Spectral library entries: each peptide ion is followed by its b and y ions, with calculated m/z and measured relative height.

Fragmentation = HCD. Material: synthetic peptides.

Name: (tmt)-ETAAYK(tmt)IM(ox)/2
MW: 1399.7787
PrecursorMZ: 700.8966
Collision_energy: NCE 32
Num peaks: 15
166.053 5 y1
279.137 2 y2
359.213 30 b1
460.260 16 b2
531.298 23 b3
561.832 86 b6(2+)
602.335 32 b4
618.374 100 b7(2+)
636.395 11 y3
765.398 23 b5
799.459 7 y4
870.496 6 y5
941.533 5 y6
1042.580 10 y7
1122.656 2 b6

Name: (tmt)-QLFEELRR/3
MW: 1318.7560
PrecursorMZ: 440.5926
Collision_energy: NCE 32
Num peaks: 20
120.081 54 immonium F
166.114 2 y2(2+)
175.119 57 y1
222.656 100 y3(2+)
287.177 42 y4(2+)
331.220 5 y2
351.698 4 y5(2+)
358.229 64 b1
425.233 5 y6(2+)
444.304 8 y3
471.313 86 b2
481.775 13 y7(2+)
573.329 24 b7(2+)
618.381 29 b3
702.389 5 y5
747.424 32 b4
849.458 7 y6
876.466 27 b5
962.542 2 y7
989.551 4 b6

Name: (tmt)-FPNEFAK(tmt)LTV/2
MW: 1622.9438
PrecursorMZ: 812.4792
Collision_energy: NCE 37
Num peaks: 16
377.239 100 b1
474.291 2 b2
588.334 5 b3
624.363 3 y9(2+)
646.874 32 b7(2+)
689.476 14 y4
703.416 20 b8(2+)
717.377 14 b4
753.940 11 b9(2+)
760.513 14 y5
864.445 9 b5
907.581 12 y6
935.482 7 b6
1036.624 5 y7
1150.667 4 y8
1247.720 50 y9

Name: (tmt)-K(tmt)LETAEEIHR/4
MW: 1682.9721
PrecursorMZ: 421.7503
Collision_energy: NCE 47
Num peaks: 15
156.593 11 y2(2+)
175.119 100 y1
213.135 2 y3(2+)
294.218 46 b1(2+)
312.178 39 y2
350.760 33 b2(2+)
415.281 90 b3(2+)
425.262 17 y3
465.805 31 b4(2+)
501.323 10 b5(2+)
554.305 11 y4
565.845 2 b6(2+)
587.428 5 b1
683.347 4 y5
829.555 3 b3

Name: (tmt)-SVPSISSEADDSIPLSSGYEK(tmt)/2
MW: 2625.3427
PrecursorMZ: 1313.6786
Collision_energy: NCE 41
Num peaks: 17
317.202 100 b1
376.276 31 y1
416.271 56 b2
505.318 12 y2
513.323 2 b3
600.355 15 b4
668.382 5 y3
713.440 6 b5
725.403 8 y4
800.472 4 b6
812.435 7 y5
899.467 8 y6
1012.551 2 y7
1016.546 2 b8
1109.604 15 y8
1202.610 1 b10
1317.637 2 b11

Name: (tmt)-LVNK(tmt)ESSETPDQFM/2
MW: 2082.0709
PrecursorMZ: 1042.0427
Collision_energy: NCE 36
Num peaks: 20
150.058 9 y1
297.127 8 y2
343.254 32 b1
425.185 5 y3
442.323 18 b2
556.366 9 b3
608.869 12 b7(2+)
637.265 12 y5
673.390 69 b8(2+)
723.914 63 b9(2+)
738.313 2 y6
772.440 3 b10(2+)
829.954 100 b11(2+)
893.983 37 b12(2+)
913.624 5 b4
967.517 6 b13(2+)
1129.698 5 b6
1216.730 4 b7
1345.773 10 b8
1446.820 6 b9

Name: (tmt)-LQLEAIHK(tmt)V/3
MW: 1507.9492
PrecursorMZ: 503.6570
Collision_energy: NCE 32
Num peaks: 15
306.705 100 y3(2+)
343.254 8 b1
363.247 12 y4(2+)
398.766 11 y5(2+)
471.313 38 b2
475.344 97 y2
517.813 16 b7(2+)
584.397 22 b3
612.403 74 y3
713.440 40 b4
725.487 7 y4
784.477 61 b5
796.524 5 y5
897.561 27 b6
925.567 1 y6

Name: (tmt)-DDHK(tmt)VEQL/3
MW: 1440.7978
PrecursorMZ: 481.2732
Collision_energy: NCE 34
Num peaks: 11
132.102 8 y1
260.160 5 y2
299.145 43 b3(2+)
345.197 11 b1
460.224 25 b2
477.774 100 b4(2+)
527.308 43 b5(2+)
591.830 67 b6(2+)
597.283 3 b3
655.859 11 b7(2+)
845.529 2 y5

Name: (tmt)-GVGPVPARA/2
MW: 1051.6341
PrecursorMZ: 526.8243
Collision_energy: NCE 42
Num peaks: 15
246.156 12 y2
257.161 1 y5(2+)
287.192 62 b1
317.193 3 y3
386.260 44 b2
414.246 29 y4
443.282 100 b3
482.301 16 b8(2+)
513.314 2 y5
540.334 17 b4
610.367 10 y6
639.403 74 b5
667.389 25 y7
766.457 7 y8
807.493 7 b7

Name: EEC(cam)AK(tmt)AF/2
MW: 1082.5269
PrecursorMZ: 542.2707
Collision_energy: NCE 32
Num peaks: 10
166.086 45 y1
237.123 37 y2
259.092 24 b2
413.228 27 y5(2+)
419.123 24 b3
424.213 20 b5(2+)
459.731 11 b6(2+)
594.381 100 y3
665.418 78 y4
825.449 67 y5

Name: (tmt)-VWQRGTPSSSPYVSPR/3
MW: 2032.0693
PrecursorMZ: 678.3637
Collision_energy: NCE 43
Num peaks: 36
175.119 76 y1
272.172 68 y2
329.239 100 b1
359.204 41 y3
359.698 8 y6(2+)
400.242 21 b4(2+)
428.753 9 b5(2+)
458.272 35 y4
479.277 19 b6(2+)
515.318 51 b2
527.803 3 b7(2+)
538.772 4 y10(2+)
571.319 16 b8(2+)
614.835 28 b9(2+)
621.336 31 y5
643.377 43 b3
658.351 81 b10(2+)
695.857 4 y13(2+)
706.878 13 b11(2+)
718.388 76 y6
759.887 4 y14(2+)
788.409 39 b12(2+)
799.478 4 b4
805.420 23 y7
837.944 7 b13(2+)
852.926 11 y15(2+)
881.460 5 b14(2+)
892.452 25 y8
929.986 7 b15(2+)
957.547 3 b6
979.484 23 y9
1076.537 51 y10
1177.585 4 y11
1234.606 13 y12
1315.696 4 b10
1390.707 3 y13